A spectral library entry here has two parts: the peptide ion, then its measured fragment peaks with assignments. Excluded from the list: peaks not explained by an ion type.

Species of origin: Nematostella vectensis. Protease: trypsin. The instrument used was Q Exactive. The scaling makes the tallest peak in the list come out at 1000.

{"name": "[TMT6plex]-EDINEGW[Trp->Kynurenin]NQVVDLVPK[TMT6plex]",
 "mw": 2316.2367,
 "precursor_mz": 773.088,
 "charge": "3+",
 "mz": [1418.6708, 1319.6013, 1302.5773, 1191.5453, 1173.5354, 1077.5018, 1059.4933, 1049.5048, 899.5730, 887.4268, 870.3996, 869.4175, 830.4061, 802.4102, 800.5045, 701.3688, 685.4765, 587.3199, 572.3946, 474.2382, 473.3269, 376.2741, 342.1769, 328.1846, 314.1683, 237.1665, 230.1693, 159.0910, 102.0549, 101.0705],
 "intensity": [50, 227, 70, 47, 19, 120, 21, 63, 57, 79, 17, 19, 147, 22, 56, 121, 44, 107, 90, 109, 1000, 331, 33, 36, 27, 24, 339, 63, 66, 19],
 "ann": ["b10", "b9", "b9-NH3", "b8", "b8-H2O", "b7", "b7-H2O", "a7", "y6", "b6", "b6-NH3", "b6-H2O", "b5", "a5", "y5", "b4", "y4", "b3", "y3", "b2", "y2", "y1", "int(NQV)", "int(VDL)", "int(VVD)", "y2++", "tag ion", "immonium W", "immonium E", "immonium Q"]}
Estimated probability: 90%

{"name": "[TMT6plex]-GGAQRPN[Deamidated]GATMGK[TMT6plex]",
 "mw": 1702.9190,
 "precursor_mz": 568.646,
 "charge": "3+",
 "mz": [1005.5213, 911.4858, 908.4663, 793.4396, 775.4297, 736.4191, 699.4067, 682.3771, 671.4122, 665.3839, 636.3140, 564.3355, 543.3067, 433.2951, 415.2485, 398.7330, 376.2741, 344.2105, 287.1898, 230.1691, 230.1129, 213.0853, 112.0867, 101.0708],
 "intensity": [50, 1000, 16, 386, 11, 15, 113, 67, 36, 41, 31, 40, 53, 171, 55, 18, 74, 15, 16, 216, 14, 28, 23, 13],
 "ann": ["y8", "b7", "y7", "y6", "y6-H2O", "y5", "b5", "b5-NH3", "a5", "y4", "b11++", "y3", "b4", "y2", "b3", "b6++", "y1", "b2", "b1", "tag ion", "int(GAT)", "int(PN[Deamidated])", "immonium R-NH3", "immonium Q"]}
Estimated probability: 99%

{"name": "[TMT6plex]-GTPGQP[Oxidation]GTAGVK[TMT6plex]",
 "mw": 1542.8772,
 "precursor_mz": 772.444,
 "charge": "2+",
 "mz": [1257.6919, 1168.6144, 1156.6469, 1138.6322, 1069.5428, 1059.5912, 1012.5220, 941.4840, 874.5155, 856.5046, 840.4341, 761.4677, 704.4468, 670.3692, 642.3747, 629.3500, 603.3999, 578.8267, 542.3102, 532.3635, 499.2498, 475.3421, 437.7610, 388.2377, 376.2741, 360.2429, 287.1902, 283.1390, 230.1692, 101.0710],
 "intensity": [32, 80, 498, 29, 97, 51, 77, 48, 1000, 38, 35, 71, 46, 518, 241, 29, 180, 83, 132, 275, 37, 75, 43, 643, 517, 348, 197, 80, 912, 60],
 "ann": ["y11", "b11", "y10", "y10-H2O", "b10", "y9", "b9", "b8", "y7", "y7-H2O", "b7", "y6", "y5", "b5", "a5", "y11++", "y4", "y10++", "b4", "y3", "int(P[Oxidation]GTAGV)", "y2", "y7++", "b2", "y1", "a2", "b1", "int(PGQ)", "tag ion", "immonium Q"]}
Estimated probability: 90%

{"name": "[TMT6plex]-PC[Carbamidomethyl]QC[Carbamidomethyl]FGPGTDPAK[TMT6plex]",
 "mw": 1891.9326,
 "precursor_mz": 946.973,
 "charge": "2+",
 "mz": [1517.6665, 1489.6698, 1349.5763, 1332.5502, 1331.5675, 1278.6294, 1234.5499, 1206.5542, 1133.5020, 1118.5999, 979.4279, 971.5320, 951.4340, 922.4075, 914.5106, 894.4120, 817.4578, 775.3394, 760.4354, 747.3441, 659.3898, 615.3096, 587.3151, 544.3634, 526.3526, 487.2515, 459.2565, 447.3112, 376.2742, 371.1544, 230.1692],
 "intensity": [22, 12, 421, 16, 20, 23, 29, 17, 24, 33, 131, 77, 11, 106, 64, 79, 11, 122, 11, 67, 31, 74, 49, 1000, 17, 62, 35, 37, 250, 14, 390],
 "ann": ["b12", "a12", "b10", "b10-NH3", "b10-H2O", "y10", "b9", "a9", "b8", "y9", "b6", "y8", "a6", "b5", "y7", "a5", "y6", "b4", "y5", "a4", "y4", "b3", "a3", "y3", "y3-H2O", "b2", "a2", "y2", "y1", "int(PGTD)", "tag ion"]}
Estimated probability: 99%